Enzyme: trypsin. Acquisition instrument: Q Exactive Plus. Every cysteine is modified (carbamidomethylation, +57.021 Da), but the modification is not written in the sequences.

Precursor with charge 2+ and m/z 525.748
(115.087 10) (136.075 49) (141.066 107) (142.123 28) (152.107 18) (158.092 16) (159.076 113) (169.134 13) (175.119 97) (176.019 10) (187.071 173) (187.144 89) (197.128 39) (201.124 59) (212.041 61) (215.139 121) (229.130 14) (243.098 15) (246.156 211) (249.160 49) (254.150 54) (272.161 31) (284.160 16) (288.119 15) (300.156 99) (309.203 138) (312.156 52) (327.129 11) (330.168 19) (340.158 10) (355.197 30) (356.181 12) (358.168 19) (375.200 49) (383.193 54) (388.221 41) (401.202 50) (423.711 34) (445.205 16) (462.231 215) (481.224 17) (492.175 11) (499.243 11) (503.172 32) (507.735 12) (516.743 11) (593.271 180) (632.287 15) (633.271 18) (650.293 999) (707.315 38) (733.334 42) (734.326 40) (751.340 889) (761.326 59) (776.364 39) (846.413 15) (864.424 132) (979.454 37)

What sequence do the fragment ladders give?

The neutral mass of the precursor (m/z 525.748, 2+) is 1049.481 Da.

From a start of water plus a proton (19.018), the y ions read from the C-terminal end:
y1 175.119: +156.101 = R
y2 246.156: +71.037 = A
y3 375.200: +129.044 = E
y4 462.231: +87.031 = S
y5 593.271: +131.040 = M
y6 650.293: +57.022 = G
y7 751.340: +101.047 = T
y8 864.424: +113.084 = L/I
y9 979.454: +115.030 = D
Remaining mass between the last y ion and MH+: 71.03 = A

b ladder, starting at 1.007 for a proton, read from the N-terminus:
b ion 187.071: +186.064 = a mass that would fit W, or A + D, or E + G
b ion 300.156: +113.085 = L/I
b ion 401.202: +101.046 = T

For the matched peptide, ADLTGMSEAR, the calculated mass is 1049.481 Da. These steps cannot tell L from I.

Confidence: secure
Fragment assignments: y1-NH3 (158.09); a2 (159.08); y1 (175.12); b2 (187.07); internal-LT-CO (187.14); internal-LT-H2O (197.13); internal-LT (215.14); y2-NH3 (229.13); y2 (246.16); a3 (272.16); internal-SEA (288.12); b3 (300.16); internal-DLT-H2O (312.16); internal-DLT (330.17); y3 (375.20); b4-H2O (383.19); b4 (401.20); y8-H2O 2+ (423.71); y4-NH3 (445.21); y4 (462.23); y9-H2O 2+ (481.22); precursor-H2O 2+ (516.74); y5 (593.27); y6-H2O (632.29); y6-NH3 (633.27); y6 (650.29); y7-H2O (733.33); y7 (751.34); y8-H2O (846.41); y8 (864.42); y9 (979.45)